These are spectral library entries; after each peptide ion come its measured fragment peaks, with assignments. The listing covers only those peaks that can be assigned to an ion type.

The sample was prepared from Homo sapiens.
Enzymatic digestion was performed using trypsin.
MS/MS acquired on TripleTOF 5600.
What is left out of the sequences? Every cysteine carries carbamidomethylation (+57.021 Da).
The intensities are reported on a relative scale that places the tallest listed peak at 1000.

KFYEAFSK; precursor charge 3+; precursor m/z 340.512
mz 639.3190 | y 289 | label b5
mz 621.3136 | y 85 | label b5-H2O
mz 568.2770 | y 754 | label b4
mz 563.2939 | y 124 | label y5-H2O
mz 550.2678 | y 253 | label b4-H2O
mz 452.2567 | y 493 | label y4
mz 439.2382 | y 541 | label b3
mz 422.2101 | y 61 | label b3-NH3
mz 421.2351 | y 58 | label b3-H2O
mz 381.2148 | y 1000 | label y3
mz 284.6448 | y 79 | label b4++
mz 276.1725 | y 96 | label b2
mz 234.1457 | y 435 | label y2
mz 226.6315 | y 70 | label y4++
mz 219.1160 | y 59 | label AF internal
mz 216.1338 | y 90 | label y2-H2O
mz 147.1140 | y 79 | label y1
mz 136.0762 | y 120 | label imm(Y)
mz 129.1024 | y 118 | label y1-H2O
mz 120.0817 | y 219 | label imm(F)
mz 102.0551 | y 110 | label imm(E)
mz 84.0822 | y 93 | label imm(K-NH3)
mz 84.0449 | y 54 | label imm(E-H2O)
Match confidence: 99%

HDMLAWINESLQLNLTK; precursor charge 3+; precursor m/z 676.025
mz 1159.6487 | y 473 | label y10
mz 916.5426 | y 416 | label y8
mz 867.4200 | y 355 | label b7
mz 754.3290 | y 806 | label b6
mz 716.4240 | y 266 | label y6
mz 588.3824 | y 443 | label y5
mz 568.2503 | y 1000 | label b5
mz 497.2149 | y 239 | label b4
mz 475.2897 | y 266 | label y4
mz 361.2377 | y 223 | label y3
Match confidence: 99%

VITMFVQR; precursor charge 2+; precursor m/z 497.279
mz 781.4098 | y 795 | label y6
mz 680.3463 | y 165 | label y5
mz 549.3193 | y 390 | label y4
mz 314.2089 | y 208 | label b3
mz 303.1745 | y 137 | label y2
mz 286.1489 | y 153 | label y2-NH3
mz 213.1598 | y 514 | label b2
mz 185.1640 | y 1000 | label a2
mz 175.1171 | y 142 | label y1
mz 86.0964 | y 670 | label imm(L/I)
Match confidence: 99%